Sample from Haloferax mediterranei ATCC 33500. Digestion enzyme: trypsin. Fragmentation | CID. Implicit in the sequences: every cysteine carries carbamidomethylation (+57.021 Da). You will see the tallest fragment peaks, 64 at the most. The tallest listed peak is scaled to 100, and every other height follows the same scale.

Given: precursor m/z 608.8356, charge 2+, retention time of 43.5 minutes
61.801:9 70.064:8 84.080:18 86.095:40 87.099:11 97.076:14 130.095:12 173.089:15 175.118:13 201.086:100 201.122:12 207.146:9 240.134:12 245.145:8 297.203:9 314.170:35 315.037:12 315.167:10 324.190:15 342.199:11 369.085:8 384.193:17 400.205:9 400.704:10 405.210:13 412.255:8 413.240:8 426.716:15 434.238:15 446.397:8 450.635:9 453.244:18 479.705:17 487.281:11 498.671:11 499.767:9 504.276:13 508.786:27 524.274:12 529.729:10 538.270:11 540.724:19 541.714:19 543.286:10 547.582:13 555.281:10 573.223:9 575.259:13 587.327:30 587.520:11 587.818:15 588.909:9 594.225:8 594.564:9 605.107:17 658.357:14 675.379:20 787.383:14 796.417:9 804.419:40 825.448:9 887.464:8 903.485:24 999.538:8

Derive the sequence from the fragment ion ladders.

Charge 2+ and m/z 608.8356 put the neutral mass of the precursor at 1215.657 Da.

y ladder from the C-terminus, baseline water + proton = 19.018:
y1 175.118: +156.100 = R
y3 405.210: +230.092 = possibly E + T, or M + V (order not shown)
y4 504.276: +99.066 = V
y5 675.379: +171.103 = K(+43.01)
y6 804.419: +129.040 = E
y7 903.485: +99.066 = V
From the last y ion to the intact peptide (MH+): 313.18 = an unresolved gap

b ladder, starting at 1.007 for a proton, read from the N-terminus:
b2 201.086: +200.079 = possibly A + E (order not shown)
b3 314.170: +113.084 = L/I
b4 413.240: +99.070 = V

What the steps support is <200.079>LVEK[+43.0058]V<230.092>R; they leave the rest open. Each L may be isoleucine.

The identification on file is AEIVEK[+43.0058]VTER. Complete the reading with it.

- AE: calculated 200.080, observed 200.079
- TE: calculated 230.090, observed 230.092
The peptide's calculated mass is 1215.646 Da.

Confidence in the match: 0.90
Peak assignments:
mz,ion
175.118,y1
405.210,y3
504.276,y4
675.379,y5
804.419,y6
903.485,y7
508.786,y8^2+
201.086,b2
314.170,b3
413.240,b4
658.357,y5-NH3
787.383,y6-NH3
999.538,y8-NH3
524.274,b5-H2O
173.089,a2
201.122,internal-VT
324.190,internal-EIV-H2O
342.199,internal-EIV
86.095,imm L/I